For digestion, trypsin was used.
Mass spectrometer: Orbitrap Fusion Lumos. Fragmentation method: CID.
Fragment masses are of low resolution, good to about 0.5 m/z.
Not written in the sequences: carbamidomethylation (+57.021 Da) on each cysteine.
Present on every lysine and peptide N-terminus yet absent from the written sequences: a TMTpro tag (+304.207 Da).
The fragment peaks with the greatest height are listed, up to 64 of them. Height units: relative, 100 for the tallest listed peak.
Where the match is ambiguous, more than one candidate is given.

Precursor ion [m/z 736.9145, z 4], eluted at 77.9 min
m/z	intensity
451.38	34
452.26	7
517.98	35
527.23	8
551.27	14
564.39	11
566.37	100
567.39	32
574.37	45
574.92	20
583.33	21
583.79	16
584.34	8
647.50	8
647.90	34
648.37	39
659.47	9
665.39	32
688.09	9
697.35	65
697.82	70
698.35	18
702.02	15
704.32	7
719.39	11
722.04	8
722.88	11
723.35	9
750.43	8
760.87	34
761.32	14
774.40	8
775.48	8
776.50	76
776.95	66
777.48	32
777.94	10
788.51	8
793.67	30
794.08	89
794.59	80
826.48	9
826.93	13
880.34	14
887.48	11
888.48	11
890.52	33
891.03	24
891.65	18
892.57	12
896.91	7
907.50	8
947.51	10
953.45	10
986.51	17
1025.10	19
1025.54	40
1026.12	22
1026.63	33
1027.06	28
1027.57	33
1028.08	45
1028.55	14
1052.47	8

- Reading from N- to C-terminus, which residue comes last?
  Lysine (K).

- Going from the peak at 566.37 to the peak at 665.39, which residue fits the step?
  The gap equals 99.02 and corresponds to valine (V), which has a residue mass of 99.07.

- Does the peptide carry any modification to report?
  No modifications to list.

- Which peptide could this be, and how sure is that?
  FGAQQDTIEVPEKDLVDK (99%)

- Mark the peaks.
    566.37 y2
  697.82 b10²⁺
  647.90 b9²⁺
  451.38 y1
  890.52 y10²⁺
  665.39 y3
  567.39 y2 iso1
  1027.06 b13²⁺
  551.27 y9³⁺
  947.51 y11²⁺
  1052.47 b7
  647.50 y3-H2O

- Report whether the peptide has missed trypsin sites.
  It contains 1, located after K13.